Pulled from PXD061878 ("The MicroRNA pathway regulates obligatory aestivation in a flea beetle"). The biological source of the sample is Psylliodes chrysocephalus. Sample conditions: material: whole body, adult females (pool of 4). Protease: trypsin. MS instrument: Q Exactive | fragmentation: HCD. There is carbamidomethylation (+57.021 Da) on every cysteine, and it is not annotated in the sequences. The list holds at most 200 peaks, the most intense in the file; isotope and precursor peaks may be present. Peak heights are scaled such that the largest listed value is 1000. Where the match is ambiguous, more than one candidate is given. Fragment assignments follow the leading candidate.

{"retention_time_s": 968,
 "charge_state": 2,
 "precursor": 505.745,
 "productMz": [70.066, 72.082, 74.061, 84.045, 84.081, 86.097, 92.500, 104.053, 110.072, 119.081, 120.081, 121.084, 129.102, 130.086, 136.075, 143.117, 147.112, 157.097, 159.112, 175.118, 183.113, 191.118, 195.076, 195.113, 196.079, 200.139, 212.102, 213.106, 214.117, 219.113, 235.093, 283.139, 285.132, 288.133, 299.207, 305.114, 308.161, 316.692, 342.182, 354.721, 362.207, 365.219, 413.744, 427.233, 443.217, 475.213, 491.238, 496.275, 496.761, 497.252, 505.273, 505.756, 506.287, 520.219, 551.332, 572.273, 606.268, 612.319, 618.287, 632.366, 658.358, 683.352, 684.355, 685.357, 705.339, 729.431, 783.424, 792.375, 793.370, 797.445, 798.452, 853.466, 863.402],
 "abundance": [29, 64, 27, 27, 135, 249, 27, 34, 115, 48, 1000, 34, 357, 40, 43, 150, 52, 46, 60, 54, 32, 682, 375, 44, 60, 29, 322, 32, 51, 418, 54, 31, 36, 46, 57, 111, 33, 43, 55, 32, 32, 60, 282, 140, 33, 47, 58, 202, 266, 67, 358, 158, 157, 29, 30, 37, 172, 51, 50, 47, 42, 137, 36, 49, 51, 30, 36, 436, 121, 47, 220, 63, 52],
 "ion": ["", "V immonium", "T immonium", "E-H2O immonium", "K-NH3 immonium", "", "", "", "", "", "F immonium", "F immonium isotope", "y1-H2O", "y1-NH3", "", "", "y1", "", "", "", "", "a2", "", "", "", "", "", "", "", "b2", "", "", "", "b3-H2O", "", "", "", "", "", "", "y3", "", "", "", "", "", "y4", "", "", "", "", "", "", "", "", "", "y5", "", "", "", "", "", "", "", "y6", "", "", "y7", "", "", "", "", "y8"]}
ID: FASVDENTK
Reliability: 99%
Other contenders: none
Molecular formula: C43H67N11O17
Bonds covered: 7 of 8
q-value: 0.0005
Protein match: ATP-citrate synthase (PSYICH_LOCUS3022, A0A9P0CK62)
Organism: Psylliodes chrysocephalus
Precursor neutral mass: 1009.475 Da
Order taken from the database: N7-T8